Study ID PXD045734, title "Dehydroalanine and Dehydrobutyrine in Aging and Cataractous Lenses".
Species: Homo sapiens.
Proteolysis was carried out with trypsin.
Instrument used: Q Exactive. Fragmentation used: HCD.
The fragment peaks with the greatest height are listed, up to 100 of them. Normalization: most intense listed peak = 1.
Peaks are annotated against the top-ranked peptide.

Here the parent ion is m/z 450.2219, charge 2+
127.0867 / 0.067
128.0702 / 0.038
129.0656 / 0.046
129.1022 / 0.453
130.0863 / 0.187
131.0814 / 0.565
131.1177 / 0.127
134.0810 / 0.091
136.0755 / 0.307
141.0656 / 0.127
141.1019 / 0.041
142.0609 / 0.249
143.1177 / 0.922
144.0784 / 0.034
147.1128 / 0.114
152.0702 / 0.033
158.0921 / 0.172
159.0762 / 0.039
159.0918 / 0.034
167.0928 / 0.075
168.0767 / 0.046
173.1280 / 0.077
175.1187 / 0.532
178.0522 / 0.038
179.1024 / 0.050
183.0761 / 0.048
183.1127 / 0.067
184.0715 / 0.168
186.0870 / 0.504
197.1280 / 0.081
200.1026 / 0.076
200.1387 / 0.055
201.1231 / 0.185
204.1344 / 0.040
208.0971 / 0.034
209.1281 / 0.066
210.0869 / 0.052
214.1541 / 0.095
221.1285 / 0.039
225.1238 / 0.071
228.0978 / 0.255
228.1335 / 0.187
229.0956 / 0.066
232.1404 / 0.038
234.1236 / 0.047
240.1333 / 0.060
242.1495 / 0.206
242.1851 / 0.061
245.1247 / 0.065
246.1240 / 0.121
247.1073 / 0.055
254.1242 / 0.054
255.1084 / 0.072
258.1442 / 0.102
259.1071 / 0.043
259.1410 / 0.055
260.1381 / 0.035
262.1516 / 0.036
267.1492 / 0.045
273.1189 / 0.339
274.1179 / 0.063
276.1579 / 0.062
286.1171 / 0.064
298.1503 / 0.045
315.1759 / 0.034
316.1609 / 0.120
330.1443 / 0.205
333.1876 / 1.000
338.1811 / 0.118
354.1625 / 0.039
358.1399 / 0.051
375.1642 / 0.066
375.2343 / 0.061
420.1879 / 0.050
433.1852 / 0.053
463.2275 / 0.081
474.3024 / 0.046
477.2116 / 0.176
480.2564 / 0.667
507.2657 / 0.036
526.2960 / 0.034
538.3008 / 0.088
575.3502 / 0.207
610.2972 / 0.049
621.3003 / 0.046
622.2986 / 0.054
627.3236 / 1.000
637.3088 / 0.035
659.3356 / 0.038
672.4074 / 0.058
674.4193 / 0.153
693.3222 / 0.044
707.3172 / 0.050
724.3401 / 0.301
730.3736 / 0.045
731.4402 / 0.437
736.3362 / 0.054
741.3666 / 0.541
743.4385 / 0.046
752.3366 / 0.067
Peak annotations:
131.0814: a(1)
158.0921: y(1)-NH3
159.0762: b(1)
175.1187: y(1)
245.1247: a(2)
255.1084: b(2)-H2O
259.1410: y(2)-NH3
273.1189: b(2)
315.1759: y(3)-H2O
316.1609: y(3)-NH3
333.1876: y(3)
420.1879: b(3)
463.2275: y(4)-NH3
480.2564: y(4)
610.2972: y(5)-NH3
627.3236: y(5)
707.3172: b(6)-H2O
724.3401: y(6)-NH3
741.3666: y(6)
Rank 1: (+57.02)-TNFFGTR
Assignment confidence: fairly high
Modified residues: carbamidomethylation on the N-terminus
Matched intensity: 40%
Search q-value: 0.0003
Organism: Homo sapiens
Precursor neutral mass: 898.429 Da